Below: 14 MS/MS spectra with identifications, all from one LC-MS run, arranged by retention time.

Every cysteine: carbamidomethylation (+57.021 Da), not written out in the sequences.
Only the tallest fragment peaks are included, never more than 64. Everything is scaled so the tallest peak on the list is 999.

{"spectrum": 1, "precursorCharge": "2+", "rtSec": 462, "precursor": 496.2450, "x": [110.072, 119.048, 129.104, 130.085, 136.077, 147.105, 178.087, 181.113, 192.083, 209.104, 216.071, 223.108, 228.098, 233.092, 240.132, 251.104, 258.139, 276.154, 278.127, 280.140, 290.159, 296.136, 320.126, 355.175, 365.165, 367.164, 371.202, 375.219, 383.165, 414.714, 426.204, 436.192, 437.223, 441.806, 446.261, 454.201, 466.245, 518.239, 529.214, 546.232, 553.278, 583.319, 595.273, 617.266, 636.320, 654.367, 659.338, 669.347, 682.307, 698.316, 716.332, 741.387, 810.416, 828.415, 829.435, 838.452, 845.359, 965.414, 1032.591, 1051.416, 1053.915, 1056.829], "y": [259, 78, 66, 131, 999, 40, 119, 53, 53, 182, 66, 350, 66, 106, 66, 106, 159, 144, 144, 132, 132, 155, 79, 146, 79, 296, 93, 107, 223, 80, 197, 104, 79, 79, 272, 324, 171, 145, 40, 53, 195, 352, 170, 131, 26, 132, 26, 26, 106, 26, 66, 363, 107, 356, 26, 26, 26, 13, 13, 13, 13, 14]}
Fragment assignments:
ion	m/z
y2+ +EK	276.15
y3+ +V	375.22
y4+ +A	446.26
y5+ +H	583.32
y6+ +A	654.37
y7+ +S	741.39
y7++	371.20
y8+ +S	828.42
y8++	414.71
b2+ +YS	251.10
b5+ +SAH	546.23
b6+ +A	617.27
b7+ +V	716.33
y1-NH3+	130.09
y8-H2O+	810.42
b2-H2O+	233.09
b3-H2O+	320.13
b7-H2O+	698.32
a2+	223.11
a5+	518.24
int(AH)	209.10
int(SAH-H2O)	278.13
int(AHA)	280.14
int(SAH)	296.14
int(SSAH)	383.17
imm. H	110.07
imm. Y	136.08
What it could be:
1. YSSAHAVEK (almost certain)

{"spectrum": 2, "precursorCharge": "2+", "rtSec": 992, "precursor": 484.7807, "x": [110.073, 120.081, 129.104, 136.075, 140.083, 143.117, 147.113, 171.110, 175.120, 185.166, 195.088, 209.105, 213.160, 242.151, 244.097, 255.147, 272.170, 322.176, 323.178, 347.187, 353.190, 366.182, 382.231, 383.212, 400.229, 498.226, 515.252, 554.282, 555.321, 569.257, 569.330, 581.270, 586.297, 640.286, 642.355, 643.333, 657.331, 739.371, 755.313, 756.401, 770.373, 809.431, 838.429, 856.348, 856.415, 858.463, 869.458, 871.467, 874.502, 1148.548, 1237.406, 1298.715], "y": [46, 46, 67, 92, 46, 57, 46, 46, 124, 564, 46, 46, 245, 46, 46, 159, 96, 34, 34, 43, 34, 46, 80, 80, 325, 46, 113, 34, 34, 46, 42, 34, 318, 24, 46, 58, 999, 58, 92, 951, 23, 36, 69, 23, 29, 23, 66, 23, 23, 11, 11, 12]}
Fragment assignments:
ion	m/z
y1+ +R	175.12
y2+ +P	272.17
y3+ +Q	400.23
y4+ +D	515.25
y5+ +A	586.30
y6+ +A	657.33
y7+ +V	756.40
b2+ +VL	213.16
b6+	569.33
y2-NH3+	255.15
y4-NH3+	498.23
y7-NH3+	739.37
a2+	185.17
int(VAA)	242.15
What it could be:
1. VLVAADQPR (almost certain)

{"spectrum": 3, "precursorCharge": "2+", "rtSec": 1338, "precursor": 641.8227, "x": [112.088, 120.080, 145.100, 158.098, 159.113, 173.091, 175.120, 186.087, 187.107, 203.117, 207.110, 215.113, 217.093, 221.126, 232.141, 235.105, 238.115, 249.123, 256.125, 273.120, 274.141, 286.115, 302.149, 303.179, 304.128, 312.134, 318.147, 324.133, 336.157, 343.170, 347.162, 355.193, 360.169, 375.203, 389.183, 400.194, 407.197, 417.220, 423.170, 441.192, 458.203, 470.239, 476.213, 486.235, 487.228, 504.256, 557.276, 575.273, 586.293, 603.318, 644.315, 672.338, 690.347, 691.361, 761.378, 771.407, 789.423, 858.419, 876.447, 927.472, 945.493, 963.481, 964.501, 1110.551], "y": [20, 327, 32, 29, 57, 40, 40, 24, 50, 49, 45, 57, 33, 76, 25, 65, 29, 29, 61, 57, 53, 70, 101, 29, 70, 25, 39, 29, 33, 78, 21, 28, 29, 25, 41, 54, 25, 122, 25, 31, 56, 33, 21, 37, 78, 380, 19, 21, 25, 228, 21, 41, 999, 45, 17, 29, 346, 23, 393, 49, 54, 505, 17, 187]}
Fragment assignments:
ion	m/z
y1+ +R	175.12
y2+ +G	232.14
y3+ +A	303.18
y5+ +GG	417.22
y6+ +S	504.26
y7+ +V	603.32
y8+ +S	690.35
y9+ +V	789.42
y10+ +S	876.45
y11+ +S	963.48
y12+ +F	1110.55
b2+ +AT	173.09
b4+ +FS	407.20
y2-NH3+	215.11
y4-NH3+	343.17
y5-NH3+	400.19
y6-H2O+	486.24
y6-NH3+	487.23
y7-NH3+	586.29
y8-H2O+	672.34
y9-H2O+	771.41
y11-H2O+	945.49
b3-H2O+	302.15
b4-H2O+	389.18
b5-H2O+	476.21
b6-H2O+	575.27
b8-H2O+	761.38
int(SV-CO)	159.11
int(GGA)	186.09
int(SV)	187.11
int(FS-CO)	207.11
int(TF-CO)	221.13
int(FS)	235.11
int(TF)	249.12
int(SGGA)	273.12
int(SSV)	274.14
int(TFS-H2O)	318.15
int(TFS)	336.16
imm. R-NH3	112.09
imm. F	120.08
What it could be:
1. ATFSSVSVSGGAGR (almost certain)

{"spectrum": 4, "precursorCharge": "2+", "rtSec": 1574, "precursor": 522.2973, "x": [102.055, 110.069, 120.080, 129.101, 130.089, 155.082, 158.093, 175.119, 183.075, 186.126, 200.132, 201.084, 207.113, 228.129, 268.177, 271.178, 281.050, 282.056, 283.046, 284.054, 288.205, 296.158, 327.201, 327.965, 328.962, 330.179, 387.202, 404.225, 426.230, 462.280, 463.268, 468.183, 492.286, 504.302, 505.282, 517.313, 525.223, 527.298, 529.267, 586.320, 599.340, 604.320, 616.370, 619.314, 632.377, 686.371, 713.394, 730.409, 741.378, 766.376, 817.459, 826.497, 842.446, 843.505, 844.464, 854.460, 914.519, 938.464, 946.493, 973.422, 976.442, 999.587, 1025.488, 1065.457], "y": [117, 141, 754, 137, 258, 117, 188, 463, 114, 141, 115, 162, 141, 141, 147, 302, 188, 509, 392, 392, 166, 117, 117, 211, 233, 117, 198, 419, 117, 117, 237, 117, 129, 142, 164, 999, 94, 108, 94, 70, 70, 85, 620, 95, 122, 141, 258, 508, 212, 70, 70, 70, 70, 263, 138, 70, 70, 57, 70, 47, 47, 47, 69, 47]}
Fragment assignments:
ion	m/z
y1+ +R	175.12
y3+ +TQ	404.23
y4+ +L	517.31
y5+ +V	616.37
y6+ +N	730.41
y7+ +L	843.51
b2+ +EA	201.08
y1-NH3+	158.09
y3-NH3+	387.20
y5-NH3+	599.34
y6-NH3+	713.39
b2-H2O+	183.08
b3-H2O+	296.16
a1+	102.06
int(LNV)	327.20
What it could be:
1. EALNVLTQR (almost certain)

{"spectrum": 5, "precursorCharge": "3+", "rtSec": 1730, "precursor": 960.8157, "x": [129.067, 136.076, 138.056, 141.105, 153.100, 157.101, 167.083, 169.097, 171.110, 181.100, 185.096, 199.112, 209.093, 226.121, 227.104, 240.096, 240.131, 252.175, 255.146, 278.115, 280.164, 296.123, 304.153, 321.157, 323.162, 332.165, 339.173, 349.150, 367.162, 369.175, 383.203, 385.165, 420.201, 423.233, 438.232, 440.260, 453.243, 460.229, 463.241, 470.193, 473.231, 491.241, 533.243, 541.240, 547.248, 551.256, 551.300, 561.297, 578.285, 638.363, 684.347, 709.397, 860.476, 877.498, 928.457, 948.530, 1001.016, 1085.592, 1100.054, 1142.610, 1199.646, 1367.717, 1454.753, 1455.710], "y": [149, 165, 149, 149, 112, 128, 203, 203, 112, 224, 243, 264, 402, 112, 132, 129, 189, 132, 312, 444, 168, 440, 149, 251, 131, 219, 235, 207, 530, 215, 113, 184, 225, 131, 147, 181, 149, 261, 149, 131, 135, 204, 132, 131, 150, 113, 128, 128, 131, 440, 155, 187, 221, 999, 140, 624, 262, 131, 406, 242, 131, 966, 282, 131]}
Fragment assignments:
ion	m/z
y4+	440.26
y6+ +PT	638.36
y7+ +A	709.40
y9+ +PA	877.50
y10+ +A	948.53
y11+ +H	1085.59
y12+ +G	1142.61
y13+ +G	1199.65
y15+ +PA	1367.72
y16+ +S	1454.75
y21++	1001.02
y23++ +PT	1100.05
b2+ +EP	227.10
b4+ +SA	385.17
y2-NH3+	255.15
y4-NH3+	423.23
y9-NH3+	860.48
b2-H2O+	209.09
b3-H2O+	296.12
b4-H2O+	367.16
b6-H2O+	551.26
a2+	199.11
int(AG)	129.07
int(AP-CO)	141.11
int(AP)	169.10
int(PAG)	226.12
int(PAGGH)	420.20
int(PAGGHA)	491.24
imm. Y	136.08
What it could be:
1. EPSAPSIPTPAYQSSPAGGHAPAAPTPAPR (highly likely)

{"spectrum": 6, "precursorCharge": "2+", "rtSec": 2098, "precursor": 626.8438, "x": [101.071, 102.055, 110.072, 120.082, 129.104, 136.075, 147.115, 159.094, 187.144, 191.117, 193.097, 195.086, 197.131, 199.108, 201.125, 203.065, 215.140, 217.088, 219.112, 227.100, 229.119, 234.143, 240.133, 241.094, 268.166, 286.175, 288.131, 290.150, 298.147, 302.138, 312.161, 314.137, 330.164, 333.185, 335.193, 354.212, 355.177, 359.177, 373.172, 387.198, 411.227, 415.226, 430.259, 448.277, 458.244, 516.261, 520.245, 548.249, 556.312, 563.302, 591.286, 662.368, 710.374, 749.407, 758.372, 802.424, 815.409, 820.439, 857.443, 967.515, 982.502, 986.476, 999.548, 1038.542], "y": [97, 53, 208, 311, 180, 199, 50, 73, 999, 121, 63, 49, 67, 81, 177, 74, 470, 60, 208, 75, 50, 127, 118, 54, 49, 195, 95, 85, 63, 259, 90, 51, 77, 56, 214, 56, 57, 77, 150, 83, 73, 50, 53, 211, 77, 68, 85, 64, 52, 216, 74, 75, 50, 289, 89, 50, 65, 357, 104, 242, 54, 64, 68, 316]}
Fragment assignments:
ion	m/z
y1+ +K	147.12
y2+ +S	234.14
y3+ +T	335.19
y4+ +L	448.28
y5+ +D	563.30
y6+ +V	662.37
y7+ +S	749.41
y8+ +A	820.44
y9+ +F	967.52
y10+ +A	1038.54
b2+ +TL	215.14
b3+ +A	286.18
y1-H2O+	129.10
y4-H2O+	430.26
y8-H2O+	802.42
b2-H2O+	197.13
b3-H2O+	268.17
b4-H2O+	415.23
a2+	187.14
int(AF-CO)	191.12
int(DL-CO)	201.13
int(AF)	219.11
int(DL)	229.12
int(AFA)	290.15
int(DLT)	330.16
int(ASVD)	373.17
imm. F	120.08
What it could be:
1. TLAFASVDLTSK (almost certain)

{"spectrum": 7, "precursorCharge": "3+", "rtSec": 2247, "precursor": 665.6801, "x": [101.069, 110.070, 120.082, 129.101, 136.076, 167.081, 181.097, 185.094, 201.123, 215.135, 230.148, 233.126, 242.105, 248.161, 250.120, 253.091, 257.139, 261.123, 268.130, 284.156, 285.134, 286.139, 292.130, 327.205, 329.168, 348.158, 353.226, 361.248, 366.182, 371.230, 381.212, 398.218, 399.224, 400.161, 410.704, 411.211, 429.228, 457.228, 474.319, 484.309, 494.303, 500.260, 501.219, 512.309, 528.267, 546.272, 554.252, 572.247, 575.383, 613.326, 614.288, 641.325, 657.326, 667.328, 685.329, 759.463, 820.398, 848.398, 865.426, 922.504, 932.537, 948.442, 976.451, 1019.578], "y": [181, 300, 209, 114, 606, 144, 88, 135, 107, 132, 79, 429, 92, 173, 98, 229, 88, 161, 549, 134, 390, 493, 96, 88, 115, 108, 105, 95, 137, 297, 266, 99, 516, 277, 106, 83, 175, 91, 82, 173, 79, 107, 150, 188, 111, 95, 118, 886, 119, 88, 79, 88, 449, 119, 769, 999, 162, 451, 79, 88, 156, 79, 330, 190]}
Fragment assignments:
ion	m/z
y2+ +TK	248.16
y3+ +I	361.25
y5+ +TL	575.38
y7+ +PS	759.46
y9+ +PY	1019.58
b4+	457.23
b5+ +D	572.25
b6+ +L	685.33
b7+ +Y	848.40
b8+ +Q	976.45
y1-H2O+	129.10
y2-H2O+	230.15
y7-H2O++	371.23
b6-H2O+	667.33
b15-H2O++	865.43
a4+	429.23
a7+	820.40
int(PS-H2O)	167.08
int(PS)	185.09
int(HD)	253.09
int(FH-CO)	257.14
int(PY)	261.12
int(PST-H2O)	268.13
int(FH)	285.13
int(PST)	286.14
int(YQ)	292.13
int(YPS)	348.16
int(PSTL)	399.22
int(FHD)	400.16
int(PSTLI)	512.31
imm. H	110.07
imm. F	120.08
imm. Y	136.08
What it could be:
1. ATFHDLYQPYPSTLITK (almost certain)

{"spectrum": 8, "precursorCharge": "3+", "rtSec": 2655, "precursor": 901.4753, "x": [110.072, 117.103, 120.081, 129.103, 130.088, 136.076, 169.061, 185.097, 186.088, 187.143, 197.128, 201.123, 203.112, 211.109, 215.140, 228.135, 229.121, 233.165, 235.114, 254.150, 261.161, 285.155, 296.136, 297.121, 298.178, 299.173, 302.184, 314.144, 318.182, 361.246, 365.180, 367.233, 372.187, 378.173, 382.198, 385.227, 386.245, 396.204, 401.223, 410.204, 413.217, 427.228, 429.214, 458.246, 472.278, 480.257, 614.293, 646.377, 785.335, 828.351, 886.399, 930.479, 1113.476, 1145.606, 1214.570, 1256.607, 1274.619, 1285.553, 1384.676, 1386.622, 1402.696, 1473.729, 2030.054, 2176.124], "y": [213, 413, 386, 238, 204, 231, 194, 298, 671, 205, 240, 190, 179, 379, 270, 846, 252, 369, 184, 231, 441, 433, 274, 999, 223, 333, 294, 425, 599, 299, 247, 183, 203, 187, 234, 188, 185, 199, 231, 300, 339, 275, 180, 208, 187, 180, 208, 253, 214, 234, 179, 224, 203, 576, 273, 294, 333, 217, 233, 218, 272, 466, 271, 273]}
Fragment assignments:
ion	m/z
y3+ +TIK	361.25
y6+ +GVE	646.38
y13+	1402.70
y14+ +A	1473.73
y18++	930.48
y20+ +GI	2030.05
b2+ +VQ	228.14
b3+ +G	285.16
b4+ +Q	413.22
y1-H2O+	129.10
y1-NH3+	130.09
y4-H2O+	472.28
y13-H2O+	1384.68
b2-NH3+	211.11
int(GQL)	299.17
int(LFG)	318.18
int(TAAQ)	372.19
int(QGQL)	427.23
imm. F	120.08
What it could be:
1. VQGQLFGILTTAAQEGGRNDGVETIK (highly likely)

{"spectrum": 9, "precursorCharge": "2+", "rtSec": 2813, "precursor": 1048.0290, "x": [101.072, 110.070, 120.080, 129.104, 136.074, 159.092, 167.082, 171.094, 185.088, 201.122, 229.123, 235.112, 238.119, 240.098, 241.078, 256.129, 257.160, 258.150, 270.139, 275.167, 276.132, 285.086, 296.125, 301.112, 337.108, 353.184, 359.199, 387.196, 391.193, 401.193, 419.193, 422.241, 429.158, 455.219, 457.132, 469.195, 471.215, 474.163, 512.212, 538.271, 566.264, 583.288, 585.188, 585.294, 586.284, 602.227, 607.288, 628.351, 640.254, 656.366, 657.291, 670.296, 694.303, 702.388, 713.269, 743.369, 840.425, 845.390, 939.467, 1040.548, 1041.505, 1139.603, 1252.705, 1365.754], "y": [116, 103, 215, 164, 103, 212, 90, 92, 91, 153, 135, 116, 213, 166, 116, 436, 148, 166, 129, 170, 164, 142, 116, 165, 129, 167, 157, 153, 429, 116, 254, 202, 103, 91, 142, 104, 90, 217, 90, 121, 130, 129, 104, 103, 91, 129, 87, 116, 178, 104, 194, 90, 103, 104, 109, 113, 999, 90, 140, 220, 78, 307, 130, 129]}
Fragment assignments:
ion	m/z
y2+ +QK	275.17
y3+ +F	422.24
y4+ +Y	585.29
y6+ +SA	743.37
y7+ +P	840.43
y9+ +TV	1040.55
y10+ +V	1139.60
y11+ +L	1252.71
y12+ +L	1365.75
b4+	474.16
b5+ +Q	602.23
y1-H2O+	129.10
y2-H2O+	257.16
y2-NH3+	258.15
b5-NH3+	585.19
int(PSA-H2O)	238.12
int(PSA)	256.13
int(GDQ)	301.11
int(PSAY)	419.19
int(PSAYF)	566.26
imm. Q	101.07
imm. F	120.08
imm. Y	136.07
imm. W	159.09
What it could be:
1. WDGDQQLLVTVPSAYFQK (almost certain)

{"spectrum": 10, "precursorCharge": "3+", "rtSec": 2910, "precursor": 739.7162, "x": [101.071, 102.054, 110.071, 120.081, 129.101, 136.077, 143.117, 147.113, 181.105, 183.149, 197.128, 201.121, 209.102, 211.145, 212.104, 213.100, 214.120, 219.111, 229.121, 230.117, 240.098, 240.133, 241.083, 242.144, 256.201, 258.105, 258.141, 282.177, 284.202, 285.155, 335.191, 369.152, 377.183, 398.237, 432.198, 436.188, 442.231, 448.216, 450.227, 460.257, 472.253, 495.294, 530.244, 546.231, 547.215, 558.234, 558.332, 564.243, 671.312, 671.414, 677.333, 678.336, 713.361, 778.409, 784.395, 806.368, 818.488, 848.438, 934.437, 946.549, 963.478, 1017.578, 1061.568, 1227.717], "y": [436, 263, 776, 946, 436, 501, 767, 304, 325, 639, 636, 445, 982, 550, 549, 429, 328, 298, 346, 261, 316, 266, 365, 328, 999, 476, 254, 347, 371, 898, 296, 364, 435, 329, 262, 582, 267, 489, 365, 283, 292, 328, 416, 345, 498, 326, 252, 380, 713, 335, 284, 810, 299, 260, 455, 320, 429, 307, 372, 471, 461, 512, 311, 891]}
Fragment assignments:
ion	m/z
y1+ +K	147.11
y3+ +ST	335.19
y4+ +D	450.23
y6+ +ID	678.34
y8+ +AV	848.44
y10+ +VN	1061.57
b3+ +ASA	230.12
b4+ +F	377.18
b5+ +A	448.22
y1-H2O+	129.10
b3-H2O+	212.10
imm. Q	101.07
imm. E	102.05
imm. F	120.08
What it could be:
1. ASAFALQEQPIVNAVIDDSTK (highly likely)

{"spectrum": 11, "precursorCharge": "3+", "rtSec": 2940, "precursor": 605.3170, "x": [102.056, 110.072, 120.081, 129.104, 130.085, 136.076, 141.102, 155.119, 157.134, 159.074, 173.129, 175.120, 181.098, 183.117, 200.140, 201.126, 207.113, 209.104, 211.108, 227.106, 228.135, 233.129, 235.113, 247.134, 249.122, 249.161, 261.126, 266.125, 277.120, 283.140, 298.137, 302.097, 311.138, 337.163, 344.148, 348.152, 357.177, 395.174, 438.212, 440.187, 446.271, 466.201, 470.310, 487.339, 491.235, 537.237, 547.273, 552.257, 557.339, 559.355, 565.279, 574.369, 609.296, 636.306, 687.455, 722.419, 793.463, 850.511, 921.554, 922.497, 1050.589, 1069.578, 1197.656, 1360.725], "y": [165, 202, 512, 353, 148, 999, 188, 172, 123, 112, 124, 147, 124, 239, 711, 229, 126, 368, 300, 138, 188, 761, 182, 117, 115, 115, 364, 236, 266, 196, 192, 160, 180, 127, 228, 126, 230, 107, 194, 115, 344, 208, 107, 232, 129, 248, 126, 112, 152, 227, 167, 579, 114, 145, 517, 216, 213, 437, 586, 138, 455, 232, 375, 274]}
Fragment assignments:
ion	m/z
y4+	487.34
y5+ +S	574.37
y6+ +L	687.46
y7+ +Y	850.51
y8+ +A	921.55
y9+ +E	1050.59
y10+ +F	1197.66
y11+ +Y	1360.73
b2+ +NL	228.14
b3+ +E	357.18
y1-H2O+	129.10
y1-NH3+	130.09
y4-NH3+	470.31
y5-NH3+	557.34
b2-NH3+	211.11
a2+	200.14
int(LS-CO)	173.13
int(LS)	201.13
int(PY-CO)	233.13
int(FE-CO)	249.12
int(PY)	261.13
int(FE)	277.12
int(YF)	311.14
int(EPYF)	537.24
imm. E	102.06
imm. F	120.08
imm. Y	136.08
What it could be:
1. NLEPYFEAYLSALRK (highly likely)

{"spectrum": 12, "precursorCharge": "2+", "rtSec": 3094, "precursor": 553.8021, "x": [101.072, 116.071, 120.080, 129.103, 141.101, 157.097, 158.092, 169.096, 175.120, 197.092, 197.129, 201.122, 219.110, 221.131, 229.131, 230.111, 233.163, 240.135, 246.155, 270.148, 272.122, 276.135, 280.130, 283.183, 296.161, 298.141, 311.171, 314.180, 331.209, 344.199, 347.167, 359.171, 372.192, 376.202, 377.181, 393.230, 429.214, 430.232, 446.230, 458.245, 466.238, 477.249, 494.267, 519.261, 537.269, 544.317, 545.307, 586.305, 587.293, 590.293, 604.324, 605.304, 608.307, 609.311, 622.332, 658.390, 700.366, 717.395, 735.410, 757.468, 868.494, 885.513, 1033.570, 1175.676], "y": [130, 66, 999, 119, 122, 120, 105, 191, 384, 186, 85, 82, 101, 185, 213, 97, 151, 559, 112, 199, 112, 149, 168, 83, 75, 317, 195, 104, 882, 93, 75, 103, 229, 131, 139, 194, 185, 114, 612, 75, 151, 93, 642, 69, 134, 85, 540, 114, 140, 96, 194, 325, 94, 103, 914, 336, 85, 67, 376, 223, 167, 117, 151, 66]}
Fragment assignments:
ion	m/z
y1+ +R	175.12
y2+ +A	246.16
y3+ +F	393.23
y4+ +T	494.27
y5+ +Q	622.33
y6+ +L	735.41
b3+ +(pyro)-QLF	372.19
y1-NH3+	158.09
y2-NH3+	229.13
y3-NH3+	376.20
y4-NH3+	477.25
y5-H2O+	604.32
y5-NH3+	605.30
y6-H2O+	717.40
a2+	197.13
a3+	344.20
int(QTF-H2O)	359.17
int(QTF)	377.18
imm. Q	101.07
imm. F	120.08
What it could be:
1. (pyro)-QLFLQTFAR (almost certain)

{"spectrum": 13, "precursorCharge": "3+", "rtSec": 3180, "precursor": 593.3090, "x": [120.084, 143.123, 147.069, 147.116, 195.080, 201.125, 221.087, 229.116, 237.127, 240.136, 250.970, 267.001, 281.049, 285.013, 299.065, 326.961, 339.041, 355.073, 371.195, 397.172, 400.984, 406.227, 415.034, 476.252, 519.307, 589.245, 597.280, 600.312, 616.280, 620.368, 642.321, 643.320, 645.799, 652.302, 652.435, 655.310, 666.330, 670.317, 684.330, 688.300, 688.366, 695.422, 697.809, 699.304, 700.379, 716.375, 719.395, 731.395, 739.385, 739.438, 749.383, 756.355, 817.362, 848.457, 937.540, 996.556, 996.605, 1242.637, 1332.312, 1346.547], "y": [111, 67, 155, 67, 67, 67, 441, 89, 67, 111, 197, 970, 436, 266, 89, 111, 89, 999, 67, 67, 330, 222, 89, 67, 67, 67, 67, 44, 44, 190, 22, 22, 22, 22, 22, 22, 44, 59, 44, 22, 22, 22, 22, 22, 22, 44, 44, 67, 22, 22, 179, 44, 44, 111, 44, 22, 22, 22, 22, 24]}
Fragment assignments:
ion	m/z
y1+ +K	147.12
y4+ +STA	406.23
y5+ +I	519.31
y6+ +T	620.37
y8+ +VE	848.46
b6+	589.25
b8+ +VE	817.36
y2-NH3+	201.13
y7-H2O+	731.40
y13-H2O++	700.38
b7-H2O+	670.32
What it could be:
1. SSEGEVVELVETISTAK (highly likely)

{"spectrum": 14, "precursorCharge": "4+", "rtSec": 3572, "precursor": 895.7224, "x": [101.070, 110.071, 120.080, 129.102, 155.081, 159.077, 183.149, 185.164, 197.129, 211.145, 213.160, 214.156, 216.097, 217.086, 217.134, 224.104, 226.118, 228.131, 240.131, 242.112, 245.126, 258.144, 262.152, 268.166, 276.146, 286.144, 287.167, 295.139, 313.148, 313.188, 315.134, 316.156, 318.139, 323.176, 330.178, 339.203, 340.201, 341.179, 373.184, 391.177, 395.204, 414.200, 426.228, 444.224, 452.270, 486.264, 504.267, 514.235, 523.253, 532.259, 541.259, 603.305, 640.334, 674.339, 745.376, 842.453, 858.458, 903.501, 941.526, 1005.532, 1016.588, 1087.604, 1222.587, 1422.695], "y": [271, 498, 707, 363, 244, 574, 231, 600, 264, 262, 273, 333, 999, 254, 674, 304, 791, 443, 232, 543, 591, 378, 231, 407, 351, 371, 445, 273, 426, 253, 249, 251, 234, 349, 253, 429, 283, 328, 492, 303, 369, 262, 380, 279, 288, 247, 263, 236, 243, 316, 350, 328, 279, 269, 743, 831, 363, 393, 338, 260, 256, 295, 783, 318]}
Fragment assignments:
ion	m/z
y3+ +YGR	395.20
y4+ +H	532.26
y5+ +A	603.31
y6+ +A	674.34
y7+ +A	745.38
y7++	373.18
y8+ +L	858.46
y9+ +F	1005.53
y11+ +GC	1222.59
y13+ +SL	1422.70
b2+ +TG	159.08
b3+ +G	216.10
int(SLG)	258.14
int(PLG)	268.17
int(GALA)	313.19
imm. Q	101.07
imm. H	110.07
imm. F	120.08
What it could be:
1. TGGVPSQLLVHGALAFPLGLNDSLGCFLAAAHYGR (highly likely)

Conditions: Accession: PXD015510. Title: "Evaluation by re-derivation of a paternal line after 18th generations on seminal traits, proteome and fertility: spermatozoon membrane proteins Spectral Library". Material from Oryctolagus cuniculus cuniculus was analysed. Pooled sperm membrane protein extracts resolved by 1D SDS-PAGE, 5 gel slices in-gel trypsin digested; nanoLC C18 30-min gradient on TripleTOF 5600, data-dependent acquisition for SWATH spectral library. Sample conditions: strain: paternal line R; material: spermatozoa. Digestion enzyme: trypsin. These spectra were measured on TripleTOF 5600.